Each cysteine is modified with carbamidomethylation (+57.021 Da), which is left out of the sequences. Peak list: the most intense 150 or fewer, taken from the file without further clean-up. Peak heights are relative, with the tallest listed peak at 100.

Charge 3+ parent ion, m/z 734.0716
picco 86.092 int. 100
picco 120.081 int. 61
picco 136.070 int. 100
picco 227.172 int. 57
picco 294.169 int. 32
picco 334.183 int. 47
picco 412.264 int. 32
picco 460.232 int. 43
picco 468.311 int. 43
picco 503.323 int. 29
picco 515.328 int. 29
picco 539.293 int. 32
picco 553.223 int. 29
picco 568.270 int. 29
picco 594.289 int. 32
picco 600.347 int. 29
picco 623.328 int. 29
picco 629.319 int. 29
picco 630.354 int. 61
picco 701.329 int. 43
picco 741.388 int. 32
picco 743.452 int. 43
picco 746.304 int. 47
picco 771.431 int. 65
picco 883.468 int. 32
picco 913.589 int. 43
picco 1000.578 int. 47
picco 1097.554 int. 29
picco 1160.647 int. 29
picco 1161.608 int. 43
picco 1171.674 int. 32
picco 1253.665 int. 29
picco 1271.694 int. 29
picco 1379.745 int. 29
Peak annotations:
F immonium 120.081
y5 630.354
b2 227.172
y9 1000.578
b4 503.323
y4 515.328
Potential peptides:
1. LLYIGFLGYCSGLIDNLIR, 0.90
Modified residues: only the fixed ones
Chemical formula: C103H162N24O27S
Precursor error: +7.6 ppm
Matched intensity: 20%
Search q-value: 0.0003
Neutral mass: 2199.193 Da
Order not shown by the fragments: Y3-I4, G5-C10, S11-I14, N16-R19

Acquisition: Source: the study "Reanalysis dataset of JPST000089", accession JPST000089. Sample from Homo sapiens. Sample details: strain: TIG-120; material: dermal fibroblast cells. Cleavage enzyme: trypsin. What were the spectra measured on? TripleTOF 5600.